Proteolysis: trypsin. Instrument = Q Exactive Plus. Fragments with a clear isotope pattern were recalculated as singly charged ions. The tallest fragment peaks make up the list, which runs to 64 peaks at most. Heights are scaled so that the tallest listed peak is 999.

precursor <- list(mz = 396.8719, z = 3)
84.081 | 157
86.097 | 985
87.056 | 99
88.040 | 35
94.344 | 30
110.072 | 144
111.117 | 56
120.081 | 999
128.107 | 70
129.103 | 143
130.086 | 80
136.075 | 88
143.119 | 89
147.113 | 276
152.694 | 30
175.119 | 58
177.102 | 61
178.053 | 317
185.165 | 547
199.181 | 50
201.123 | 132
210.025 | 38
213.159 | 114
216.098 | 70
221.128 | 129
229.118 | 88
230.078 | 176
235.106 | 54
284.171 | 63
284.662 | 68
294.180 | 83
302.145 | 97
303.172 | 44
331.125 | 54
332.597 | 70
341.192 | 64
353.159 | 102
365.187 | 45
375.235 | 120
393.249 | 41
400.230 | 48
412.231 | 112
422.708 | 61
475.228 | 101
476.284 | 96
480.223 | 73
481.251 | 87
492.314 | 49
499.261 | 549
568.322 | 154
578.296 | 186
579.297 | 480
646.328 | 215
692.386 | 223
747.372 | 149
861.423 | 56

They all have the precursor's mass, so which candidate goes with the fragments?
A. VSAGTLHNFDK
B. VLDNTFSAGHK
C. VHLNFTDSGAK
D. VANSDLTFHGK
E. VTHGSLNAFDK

Answer: B
Compare the matched b and y ions: 1 for A, 9 for B, 1 for C, 2 for D and 2 for E.

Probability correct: 0.99
What each peak is: 120.081 -> immonium F | 86.097 -> immonium L/I | 499.261 -> y5+ | 185.165 -> a2+ | 147.113 -> y1+ | 646.328 -> y6+ | 230.078 -> int DN | 84.081 -> immonium K-NH3 | 747.372 -> y7+ | 110.072 -> immonium H | 129.103 -> y1-H2O+ | 201.123 -> int LD-CO | 213.159 -> b2+ | 412.231 -> y4+ | 353.159 -> int SAGH | 87.056 -> immonium N | 229.118 -> int LD | 481.251 -> y5-H2O+ | 130.086 -> y1-NH3+ | 216.098 -> int NT | 341.192 -> y3+ | 284.171 -> y2+ | 861.423 -> y8+ | 235.106 -> int FS | 331.125 -> int DNT | 365.187 -> y7-H2O++ | 88.040 -> immonium D